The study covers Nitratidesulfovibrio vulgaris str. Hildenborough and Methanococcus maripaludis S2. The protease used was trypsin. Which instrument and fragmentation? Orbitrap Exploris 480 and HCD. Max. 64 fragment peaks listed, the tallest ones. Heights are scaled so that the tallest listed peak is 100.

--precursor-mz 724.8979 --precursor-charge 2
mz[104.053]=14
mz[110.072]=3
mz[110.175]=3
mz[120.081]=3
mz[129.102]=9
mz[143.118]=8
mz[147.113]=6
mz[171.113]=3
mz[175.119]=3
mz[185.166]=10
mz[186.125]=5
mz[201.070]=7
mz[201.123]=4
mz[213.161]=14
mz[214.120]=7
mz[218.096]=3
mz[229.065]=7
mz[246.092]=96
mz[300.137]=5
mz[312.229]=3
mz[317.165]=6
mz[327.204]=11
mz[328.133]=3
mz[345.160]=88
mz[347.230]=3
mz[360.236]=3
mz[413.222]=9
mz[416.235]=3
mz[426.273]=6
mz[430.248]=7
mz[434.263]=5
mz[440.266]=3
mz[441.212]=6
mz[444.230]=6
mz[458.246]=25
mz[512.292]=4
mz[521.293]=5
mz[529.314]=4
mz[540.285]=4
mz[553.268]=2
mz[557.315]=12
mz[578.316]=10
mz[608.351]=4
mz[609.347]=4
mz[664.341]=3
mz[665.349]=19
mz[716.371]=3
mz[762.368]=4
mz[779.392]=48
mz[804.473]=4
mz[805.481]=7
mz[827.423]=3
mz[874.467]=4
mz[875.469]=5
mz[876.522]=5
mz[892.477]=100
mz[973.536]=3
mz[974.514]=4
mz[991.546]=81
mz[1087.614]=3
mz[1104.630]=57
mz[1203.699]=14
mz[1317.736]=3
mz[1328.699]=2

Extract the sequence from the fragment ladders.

The precursor at m/z 724.8979 with charge 2+ has a neutral mass of 1447.781 Da.

y ions read from the C-terminal end; the starting point is water plus a proton (19.018):
y1 147.113: +128.095 = K
y3 347.230: +200.117 = a gap, perhaps L/I + S, or T + V
y4 434.263: +87.033 = S
y5 521.293: +87.030 = S
y6 578.316: +57.023 = G
y7 665.349: +87.033 = S
y8 779.392: +114.043 = N
y9 892.477: +113.085 = L/I
y10 991.546: +99.069 = V
y11 1104.630: +113.084 = L/I
y12 1203.699: +99.069 = V
y13 1317.736: +114.037 = N
Subtract the last y ion from the whole peptide (MH+): 131.05 = M

Reading from the N-terminal end, the b series starts at a proton (1.007):
b2 246.092: +245.085 = a gap, perhaps M + N
b3 345.160: +99.068 = V
b4 458.246: +113.086 = L/I
b5 557.315: +99.069 = V

Result: MNVLVLNSGSS{200.117}K, incomplete where a mass is shown. L is written for L/I.

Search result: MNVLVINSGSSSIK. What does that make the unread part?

The gap of 200.117 is SI, calculated 200.116.
Whole peptide: calculated 1447.770 Da, measured 1447.781.

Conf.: 0.99
Matched peaks:
147.113 → y1
347.230 → y3
434.263 → y4
521.293 → y5
578.316 → y6
665.349 → y7
779.392 → y8
892.477 → y9
991.546 → y10
1104.630 → y11
1203.699 → y12
1317.736 → y13
246.092 → b2
345.160 → b3
458.246 → b4
557.315 → b5
129.102 → y1-H2O
762.368 → y8-NH3
874.467 → y9-H2O
973.536 → y10-H2O
974.514 → y10-NH3
1087.614 → y11-NH3
229.065 → b2-NH3
328.133 → b3-NH3
540.285 → b5-NH3
218.096 → a2
317.165 → a3
430.248 → a4
185.166 → VL-CO internal
186.125 → NV-CO internal
201.123 → SI internal
213.161 → VL internal
214.120 → NV internal
312.229 → VLV internal
327.204 → NVL internal
426.273 → NVLV internal
104.053 → imm(M)